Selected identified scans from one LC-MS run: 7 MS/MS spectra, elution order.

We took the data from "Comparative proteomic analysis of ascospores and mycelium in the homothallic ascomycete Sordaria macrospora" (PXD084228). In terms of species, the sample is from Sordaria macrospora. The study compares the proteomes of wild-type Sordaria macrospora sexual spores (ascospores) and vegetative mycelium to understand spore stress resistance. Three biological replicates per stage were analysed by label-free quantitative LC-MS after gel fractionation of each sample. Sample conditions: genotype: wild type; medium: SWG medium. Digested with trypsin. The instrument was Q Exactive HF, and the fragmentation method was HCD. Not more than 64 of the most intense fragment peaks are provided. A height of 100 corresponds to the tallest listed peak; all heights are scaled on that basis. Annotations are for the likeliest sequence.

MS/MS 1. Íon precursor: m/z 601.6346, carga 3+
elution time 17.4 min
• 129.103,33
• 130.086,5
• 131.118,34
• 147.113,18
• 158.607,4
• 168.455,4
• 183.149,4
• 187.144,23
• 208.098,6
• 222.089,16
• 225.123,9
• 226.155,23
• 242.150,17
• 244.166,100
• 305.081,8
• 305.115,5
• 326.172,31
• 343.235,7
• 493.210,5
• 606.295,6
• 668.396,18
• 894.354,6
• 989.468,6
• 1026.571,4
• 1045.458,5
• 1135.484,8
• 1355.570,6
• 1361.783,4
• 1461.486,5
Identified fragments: 147.113 y1+ | 244.166 y2+ | 343.235 y3+ | 668.396 y6+ | 242.150 b2+ | 1135.484 b10+ | 129.103 y1-H2O+ | 130.086 y1-NH3+ | 226.155 y2-H2O+ | 225.123 b2-NH3+ | 326.172 int. DPL
Top candidate: LQAQHHSM[Oxidation]ADPLDVPK (good)
Error: +2.1 ppm

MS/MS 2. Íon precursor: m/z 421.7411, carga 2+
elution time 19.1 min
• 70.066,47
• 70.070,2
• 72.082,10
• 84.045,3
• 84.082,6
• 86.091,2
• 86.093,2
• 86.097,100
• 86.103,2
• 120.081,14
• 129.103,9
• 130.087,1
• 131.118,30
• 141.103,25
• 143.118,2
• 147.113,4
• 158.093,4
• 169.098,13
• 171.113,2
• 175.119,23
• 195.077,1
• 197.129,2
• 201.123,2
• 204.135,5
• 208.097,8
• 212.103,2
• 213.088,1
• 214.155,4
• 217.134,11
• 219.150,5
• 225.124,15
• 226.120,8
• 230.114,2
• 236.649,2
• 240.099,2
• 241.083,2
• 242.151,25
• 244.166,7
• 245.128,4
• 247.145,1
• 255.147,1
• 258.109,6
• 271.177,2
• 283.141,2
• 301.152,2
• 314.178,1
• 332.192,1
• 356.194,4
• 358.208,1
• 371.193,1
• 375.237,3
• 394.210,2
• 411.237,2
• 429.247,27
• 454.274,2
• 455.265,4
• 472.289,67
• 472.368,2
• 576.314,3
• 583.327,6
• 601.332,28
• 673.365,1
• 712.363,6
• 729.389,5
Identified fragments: 175.119 y1+ | 375.237 y3+ | 472.289 y4+ | 236.649 y4++ | 601.332 y5+ | 729.389 y6+ | 242.151 b2+ | 371.193 b3+ | 158.093 y1-NH3+ | 271.177 y2-NH3+ | 358.208 y3-NH3+ | 454.274 y4-H2O+ | 455.265 y4-NH3+ | 583.327 y5-H2O+ | 712.363 y6-NH3+ | 356.194 y6-H2O++ | 225.124 b2-NH3+ | 214.155 a2+ | 201.123 int. SL | 230.114 int. QE-CO | 240.099 int. QE-H2O | 258.109 int. QE | 70.066 immonium P | 84.045 immonium E-H2O | 86.097 immonium L/I
Top candidate: LQEPSLR (firm)
Error: +2.2 ppm

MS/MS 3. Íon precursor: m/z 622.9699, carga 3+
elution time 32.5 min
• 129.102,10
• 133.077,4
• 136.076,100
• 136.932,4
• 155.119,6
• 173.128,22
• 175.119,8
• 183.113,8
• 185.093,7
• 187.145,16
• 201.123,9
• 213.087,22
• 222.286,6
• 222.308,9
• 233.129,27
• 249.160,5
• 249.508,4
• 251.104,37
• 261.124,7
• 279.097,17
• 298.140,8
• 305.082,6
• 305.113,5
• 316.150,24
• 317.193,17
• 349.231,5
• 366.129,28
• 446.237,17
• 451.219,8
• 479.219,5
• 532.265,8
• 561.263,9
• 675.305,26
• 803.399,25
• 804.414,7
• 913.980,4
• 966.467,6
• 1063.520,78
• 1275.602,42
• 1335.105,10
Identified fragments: 175.119 y1+ | 317.193 y3+ | 446.237 y4+ | 561.263 y5+ | 675.305 y6+ | 803.399 y7+ | 966.467 y8+ | 1063.520 y9+ | 532.265 y9++ | 1275.602 y11+ | 201.123 b2+ | 316.150 b3+ | 479.219 b4+ | 183.113 b2-H2O+ | 298.140 b3-H2O+ | 173.128 a2+ | 451.219 a4+ | 185.093 int. PD-CO | 213.087 int. PD | 233.129 int. PY-CO | 251.104 int. DY-CO | 261.124 int. PY | 279.097 int. DY | 366.129 int. SDY | 136.076 immonium Y
Top candidate: LSDYLPDPYKNDEAAR (firm)
Error: +4.4 ppm

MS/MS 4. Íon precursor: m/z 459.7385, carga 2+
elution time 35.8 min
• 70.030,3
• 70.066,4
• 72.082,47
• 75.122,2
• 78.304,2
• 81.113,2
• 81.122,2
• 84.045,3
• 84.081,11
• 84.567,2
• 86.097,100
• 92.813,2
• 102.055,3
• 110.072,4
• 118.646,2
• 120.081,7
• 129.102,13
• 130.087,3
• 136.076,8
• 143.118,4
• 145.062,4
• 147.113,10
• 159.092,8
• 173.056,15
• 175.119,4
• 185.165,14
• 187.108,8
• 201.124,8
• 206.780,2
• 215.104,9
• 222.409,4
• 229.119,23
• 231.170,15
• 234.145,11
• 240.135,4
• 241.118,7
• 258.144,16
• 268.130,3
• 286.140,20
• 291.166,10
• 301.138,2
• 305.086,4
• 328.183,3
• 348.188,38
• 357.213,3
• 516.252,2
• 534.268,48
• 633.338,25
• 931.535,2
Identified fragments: 147.113 y1+ | 234.145 y2+ | 291.166 y3+ | 348.188 y4+ | 534.268 y5+ | 633.338 y6+ | 173.056 b2+ | 286.140 b3+ | 129.102 y1-H2O+ | 130.087 y1-NH3+ | 516.252 y5-H2O+ | 268.130 b3-H2O+ | 145.062 a2+ | 258.144 a3+ | 72.082 immonium V | 84.081 immonium K-NH3 | 86.097 immonium L/I | 159.092 immonium W
Top candidate: DGLVWGGSK (firm)
Error: +1.9 ppm

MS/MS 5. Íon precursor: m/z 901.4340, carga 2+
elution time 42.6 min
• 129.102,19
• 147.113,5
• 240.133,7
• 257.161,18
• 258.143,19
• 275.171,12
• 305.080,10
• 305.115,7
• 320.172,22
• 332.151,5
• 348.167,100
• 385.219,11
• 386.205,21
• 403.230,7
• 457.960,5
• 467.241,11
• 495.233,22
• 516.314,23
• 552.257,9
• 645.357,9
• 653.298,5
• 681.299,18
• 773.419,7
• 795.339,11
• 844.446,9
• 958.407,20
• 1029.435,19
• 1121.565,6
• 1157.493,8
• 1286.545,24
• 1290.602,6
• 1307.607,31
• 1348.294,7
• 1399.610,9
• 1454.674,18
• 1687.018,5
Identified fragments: 147.113 y1+ | 275.171 y2+ | 403.230 y3+ | 516.314 y4+ | 645.357 y5+ | 773.419 y6+ | 844.446 y7+ | 1121.565 y9+ | 1307.607 y11+ | 1454.674 y12+ | 348.167 b3+ | 495.233 b4+ | 552.257 b5+ | 681.299 b6+ | 795.339 b7+ | 958.407 b8+ | 1029.435 b9+ | 1157.493 b10+ | 1286.545 b11+ | 1399.610 b12+ | 129.102 y1-H2O+ | 257.161 y2-H2O+ | 258.143 y2-NH3+ | 385.219 y3-H2O+ | 386.205 y3-NH3+ | 1290.602 y11-NH3+ | 320.172 a3+ | 467.241 a4+
Top candidate: [Gln->pyro-Glu]-QVHFGENYAQELQQK (firm)
Error: +5.7 ppm

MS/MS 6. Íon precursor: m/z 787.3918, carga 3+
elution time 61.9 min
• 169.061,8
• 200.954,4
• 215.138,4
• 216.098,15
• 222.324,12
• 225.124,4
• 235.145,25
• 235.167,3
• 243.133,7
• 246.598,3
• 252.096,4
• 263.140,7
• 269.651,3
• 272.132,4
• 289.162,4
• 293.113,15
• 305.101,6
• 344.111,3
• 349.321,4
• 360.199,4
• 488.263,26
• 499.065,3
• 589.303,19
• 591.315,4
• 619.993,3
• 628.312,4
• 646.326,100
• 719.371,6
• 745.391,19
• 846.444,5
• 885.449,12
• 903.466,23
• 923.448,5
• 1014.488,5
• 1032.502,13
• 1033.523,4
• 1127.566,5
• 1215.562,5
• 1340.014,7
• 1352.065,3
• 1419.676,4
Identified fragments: 289.162 y3+ | 360.199 y4+ | 488.263 y6+ | 589.303 y7+ | 646.326 y8+ | 745.391 y9+ | 846.444 y10+ | 903.466 y11+ | 1032.502 y12+ | 263.140 b2+ | 591.315 b5+ | 719.371 b6+ | 923.448 b8+ | 1215.562 b10+ | 272.132 y3-NH3+ | 628.312 y8-H2O+ | 885.449 y11-H2O+ | 1014.488 y12-H2O+ | 1127.566 y13-H2O+ | 1419.676 y15-H2O+ | 235.145 a2+ | 215.138 int. EL-CO | 216.098 int. SQ | 225.124 int. EL-H2O | 243.133 int. EL | 293.113 int. YE
Top candidate: YVSQLQGFYELEGTVGTGAAGGR (firm)
Error: +3.9 ppm

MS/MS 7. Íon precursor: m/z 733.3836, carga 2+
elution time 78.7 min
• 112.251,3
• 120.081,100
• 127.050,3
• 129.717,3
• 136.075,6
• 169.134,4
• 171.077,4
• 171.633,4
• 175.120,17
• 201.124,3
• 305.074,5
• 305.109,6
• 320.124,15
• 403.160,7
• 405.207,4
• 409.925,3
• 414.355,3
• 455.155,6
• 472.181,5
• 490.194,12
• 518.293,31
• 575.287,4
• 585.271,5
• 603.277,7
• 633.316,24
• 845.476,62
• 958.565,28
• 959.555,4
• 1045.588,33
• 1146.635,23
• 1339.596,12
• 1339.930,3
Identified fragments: 175.120 y1+ | 405.207 y3+ | 518.293 y4+ | 633.316 y5+ | 845.476 y7+ | 958.565 y8+ | 1045.588 y9+ | 1146.635 y10+ | 320.124 b3+ | 403.160 b4-H2O+ | 490.194 b5-H2O+ | 603.277 b6-H2O+ | 201.124 int. SI | 120.081 immonium F
Top candidate: DGFTSIIVDITER (firm)
Error: +4.5 ppm